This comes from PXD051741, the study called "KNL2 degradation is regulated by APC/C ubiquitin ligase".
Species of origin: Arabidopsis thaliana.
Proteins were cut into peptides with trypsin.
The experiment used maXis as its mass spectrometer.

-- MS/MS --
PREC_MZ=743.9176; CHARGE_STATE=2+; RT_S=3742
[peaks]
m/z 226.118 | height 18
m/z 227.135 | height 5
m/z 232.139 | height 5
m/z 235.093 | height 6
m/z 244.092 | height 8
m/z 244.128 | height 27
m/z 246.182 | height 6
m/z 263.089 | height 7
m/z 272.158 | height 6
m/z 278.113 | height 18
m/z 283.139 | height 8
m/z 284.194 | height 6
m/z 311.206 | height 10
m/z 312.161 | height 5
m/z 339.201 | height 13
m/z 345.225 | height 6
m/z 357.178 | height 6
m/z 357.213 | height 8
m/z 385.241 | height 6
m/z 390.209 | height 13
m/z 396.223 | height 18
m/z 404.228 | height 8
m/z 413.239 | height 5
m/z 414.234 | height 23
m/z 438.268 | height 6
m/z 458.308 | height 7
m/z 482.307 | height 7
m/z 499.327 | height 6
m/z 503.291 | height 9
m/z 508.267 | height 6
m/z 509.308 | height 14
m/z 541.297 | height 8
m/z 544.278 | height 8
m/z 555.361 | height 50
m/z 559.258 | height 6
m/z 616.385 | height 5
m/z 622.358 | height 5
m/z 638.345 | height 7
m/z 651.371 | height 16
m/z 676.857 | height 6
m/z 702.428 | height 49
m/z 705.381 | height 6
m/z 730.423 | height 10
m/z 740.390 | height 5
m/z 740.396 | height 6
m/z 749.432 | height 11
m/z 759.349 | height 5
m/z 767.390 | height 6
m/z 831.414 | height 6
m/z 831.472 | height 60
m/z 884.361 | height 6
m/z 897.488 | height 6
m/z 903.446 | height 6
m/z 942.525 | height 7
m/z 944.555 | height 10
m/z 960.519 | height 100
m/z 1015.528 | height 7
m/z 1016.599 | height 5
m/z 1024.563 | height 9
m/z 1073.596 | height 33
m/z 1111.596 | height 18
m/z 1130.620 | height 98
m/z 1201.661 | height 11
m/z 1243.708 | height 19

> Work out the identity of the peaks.
960.519: y8, 1130.620: y10, 831.472: y7, 555.361: y5, 702.428: y6, 1073.596: y9, 244.128: b3, 414.234: b5, 1243.708: y11, 396.223: b5-18, 226.118: b3-18, 509.308: b6-18, 339.201: b4-18, 357.213: b4, 458.308: y4, 638.345: b7-18, 272.158: int TLG, 345.225: y3, 767.390: b8-18, 385.241: int TLGI, 622.358: y11^2+, 413.239: int LGIE, 232.139: y2

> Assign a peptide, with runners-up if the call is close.
AATLGIEEFPLLGR
Conf.: 0.99
Likely interfering peptide: LAVGEALTNLVWAK (2+), giving 404.228: y3, 541.297: b6, 616.385: y5, 730.423: y6, 944.555: y8, 1201.661: y11